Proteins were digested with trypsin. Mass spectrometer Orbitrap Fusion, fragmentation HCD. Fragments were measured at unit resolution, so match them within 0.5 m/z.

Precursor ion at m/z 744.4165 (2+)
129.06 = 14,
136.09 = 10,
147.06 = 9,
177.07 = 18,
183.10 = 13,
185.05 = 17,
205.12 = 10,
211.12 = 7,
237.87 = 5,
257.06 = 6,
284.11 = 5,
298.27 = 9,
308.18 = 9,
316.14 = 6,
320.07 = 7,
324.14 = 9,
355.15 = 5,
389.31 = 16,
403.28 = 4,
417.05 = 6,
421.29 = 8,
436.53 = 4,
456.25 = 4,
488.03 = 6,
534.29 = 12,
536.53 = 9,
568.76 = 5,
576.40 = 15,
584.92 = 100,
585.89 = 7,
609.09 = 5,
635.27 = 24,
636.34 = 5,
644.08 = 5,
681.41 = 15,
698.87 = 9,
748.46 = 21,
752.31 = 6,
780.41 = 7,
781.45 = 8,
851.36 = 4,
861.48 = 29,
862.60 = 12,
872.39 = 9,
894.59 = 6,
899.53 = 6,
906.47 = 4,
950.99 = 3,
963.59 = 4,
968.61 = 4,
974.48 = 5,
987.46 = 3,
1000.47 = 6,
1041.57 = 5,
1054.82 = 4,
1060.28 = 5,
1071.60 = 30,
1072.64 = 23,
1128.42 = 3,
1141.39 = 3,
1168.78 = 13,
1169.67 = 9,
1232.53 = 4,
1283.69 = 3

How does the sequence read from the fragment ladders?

With m/z 744.4165 and charge 2+, the precursor has a neutral mass of 1486.818 Da.

y ions, from the C-terminus, starting at water plus a proton (19.018):
y1 147.06: +128.04 = K/Q
y? 635.27: +488.21 = a gap, not read here
y? 748.46: +113.19 = L/I
y? 861.48: +113.02 = L/I
y? 974.48: +113.00 = L/I
y? 1071.60: +97.12 = P
y? 1168.78: +97.18 = P
y? 1283.69: +114.91 = D
Mass difference, last y ion to MH+: 204.14 = perhaps C + T, or F + G, or G + M(+15.99) (order unknown)

b ladder, starting at 1.007 for a proton, read from the N-terminus:
b2 205.12: +204.11 = perhaps C + T, or F + G, or G + M(+15.99) (order unknown)
b3 320.07: +114.95 = D
b4 417.05: +96.98 = P
b? 1000.47: +583.42 = a gap, not read here

Given the precursor mass, the b ion at 1000.47 and the y ion at 635.27 break bonds that are 146.91 apart: F
Given the precursor mass, the b ion at 1000.47 and the y ion at 147.06 break bonds that are 341.30 apart: a gap, not read here

Result: <gap 204.11>DPPLLLF<gap 341.30>(K/Q), incomplete where a mass is shown. L stands for leucine or isoleucine, which have the same mass.

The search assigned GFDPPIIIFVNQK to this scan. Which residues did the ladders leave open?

204.11 Da is GF, whose residues add up to 204.090.
341.30 Da is VNQ, whose residues add up to 341.170.
The whole peptide comes to 1486.818 Da, against 1486.818 measured.

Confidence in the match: confident
Explained peaks: 147.06: y1, 635.27: y5, 748.46: y6, 861.48: y7, 974.48: y8, 1071.60: y9, 536.53: y9++, 1168.78: y10, 584.92: y10++, 1283.69: y11, 205.12: b2, 320.07: b3, 417.05: b4, 1000.47: b9, 129.06: y1-H2O, 257.06: y2-H2O, 177.07: a2, 389.31: y3 or a4, 636.34: y5 isotope, 862.60: y7 isotope, 1072.64: y9 isotope, 1169.67: y10 isotope